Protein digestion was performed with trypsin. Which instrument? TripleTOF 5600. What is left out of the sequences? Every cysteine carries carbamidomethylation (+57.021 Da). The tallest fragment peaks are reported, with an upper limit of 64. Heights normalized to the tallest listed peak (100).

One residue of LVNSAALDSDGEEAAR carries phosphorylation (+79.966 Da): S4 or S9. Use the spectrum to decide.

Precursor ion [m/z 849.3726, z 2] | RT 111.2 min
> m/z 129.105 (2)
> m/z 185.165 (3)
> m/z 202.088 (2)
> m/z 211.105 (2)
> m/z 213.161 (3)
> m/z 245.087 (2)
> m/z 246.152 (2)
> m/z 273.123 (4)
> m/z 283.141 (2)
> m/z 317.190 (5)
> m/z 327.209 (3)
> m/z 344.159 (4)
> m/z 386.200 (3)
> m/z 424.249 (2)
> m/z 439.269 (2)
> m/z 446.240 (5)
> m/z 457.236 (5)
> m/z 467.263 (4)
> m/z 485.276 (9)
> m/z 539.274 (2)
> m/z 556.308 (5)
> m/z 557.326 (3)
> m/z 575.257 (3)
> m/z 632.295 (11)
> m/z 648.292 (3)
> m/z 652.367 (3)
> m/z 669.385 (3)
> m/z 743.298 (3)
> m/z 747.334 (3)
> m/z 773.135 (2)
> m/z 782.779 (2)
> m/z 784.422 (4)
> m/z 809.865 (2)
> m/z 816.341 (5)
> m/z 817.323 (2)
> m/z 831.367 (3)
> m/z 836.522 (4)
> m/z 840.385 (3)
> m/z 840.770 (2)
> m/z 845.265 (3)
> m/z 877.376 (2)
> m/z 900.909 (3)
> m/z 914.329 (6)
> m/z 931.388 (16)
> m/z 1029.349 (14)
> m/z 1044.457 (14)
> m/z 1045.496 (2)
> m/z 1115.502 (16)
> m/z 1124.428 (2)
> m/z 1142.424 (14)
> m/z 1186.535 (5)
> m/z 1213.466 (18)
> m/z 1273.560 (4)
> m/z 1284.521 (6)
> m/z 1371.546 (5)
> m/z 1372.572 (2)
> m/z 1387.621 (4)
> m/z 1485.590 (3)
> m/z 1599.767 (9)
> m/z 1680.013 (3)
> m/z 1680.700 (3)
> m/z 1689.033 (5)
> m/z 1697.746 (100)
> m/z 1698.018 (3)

Looking at y9 at 1029.349, y10 at 1142.424 and y11 at 1213.466, the match is with S9, not with S4. S9 is the site: LVNSAALDS[Phospho]DGEEAAR.

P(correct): 0.99
Marked peaks: 246.152 y2; 317.190 y3; 446.240 y4; 632.295 y6; 747.334 y7; 914.329 y8; 1029.349 y9; 1142.424 y10; 1213.466 y11; 1284.521 y12; 1371.546 y13; 1485.590 y14; 743.298 y14²⁺; 213.161 b2; 327.209 b3; 485.276 b5; 556.308 b6; 669.385 b7; 784.422 b8; 816.341 y8-H3PO4; 931.388 y9-H3PO4; 1044.457 y10-H3PO4; 1124.428 y10-H2O; 1115.502 y11-H3PO4; 1186.535 y12-H3PO4; 1273.560 y13-H3PO4; 1387.621 y14-H3PO4; 467.263 b5-H2O; 539.274 b6-NH3; 652.367 b7-NH3; 185.165 a2; 1697.746 p; 344.159 int NSAA